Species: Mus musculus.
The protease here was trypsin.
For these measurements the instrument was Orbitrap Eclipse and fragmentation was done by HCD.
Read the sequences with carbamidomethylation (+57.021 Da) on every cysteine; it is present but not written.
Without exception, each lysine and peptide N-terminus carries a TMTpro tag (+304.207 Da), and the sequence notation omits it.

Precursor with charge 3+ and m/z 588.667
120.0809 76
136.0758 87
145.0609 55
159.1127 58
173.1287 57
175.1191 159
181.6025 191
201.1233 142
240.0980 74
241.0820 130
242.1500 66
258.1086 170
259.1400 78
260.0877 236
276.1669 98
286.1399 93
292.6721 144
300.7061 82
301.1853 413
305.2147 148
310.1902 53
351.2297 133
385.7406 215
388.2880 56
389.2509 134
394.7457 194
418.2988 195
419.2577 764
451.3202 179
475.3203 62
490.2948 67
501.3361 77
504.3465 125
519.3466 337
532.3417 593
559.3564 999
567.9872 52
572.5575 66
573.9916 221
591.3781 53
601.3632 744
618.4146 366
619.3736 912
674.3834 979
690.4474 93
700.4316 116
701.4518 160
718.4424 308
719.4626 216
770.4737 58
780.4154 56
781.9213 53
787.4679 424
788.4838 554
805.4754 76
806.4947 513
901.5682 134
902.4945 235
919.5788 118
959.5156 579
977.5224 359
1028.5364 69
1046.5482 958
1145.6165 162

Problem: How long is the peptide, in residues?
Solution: Its length is 14 residues.

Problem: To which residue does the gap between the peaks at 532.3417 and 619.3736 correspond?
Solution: Measured gap 87.0319 versus residue mass 87.0320: a match to serine (S).

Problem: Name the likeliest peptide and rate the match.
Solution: NISVSGDIDGLITR
Conf.: very high, 99%

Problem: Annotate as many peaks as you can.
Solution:
145.0609: internal SG
173.1287: internal IS-CO
175.1191: y1
201.1233: internal IS
259.1400: y2-NH3
260.0877: internal SGD
276.1669: y2
286.1399: internal GDI
305.2147: tag ion
389.2509: y3
419.2577: b1
504.3465: a2
532.3417: b2
559.3564: y5
591.3781: a3
601.3632: b3-H2O
619.3736: b3
674.3834: y6
690.4474: a4
700.4316: b4-H2O
718.4424: b4
787.4679: y7
805.4754: b5
902.4945: y8
959.5156: y9
977.5224: b7
1028.5364: y10-H2O
1046.5482: y10
1145.6165: y11

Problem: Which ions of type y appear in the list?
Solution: y1, y2, y3, y5, y6, y7, y8, y9, y10 and y11.

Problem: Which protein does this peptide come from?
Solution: Protein transport protein Sec31A (Sec31a, Q3UPL0), residues 561 to 574.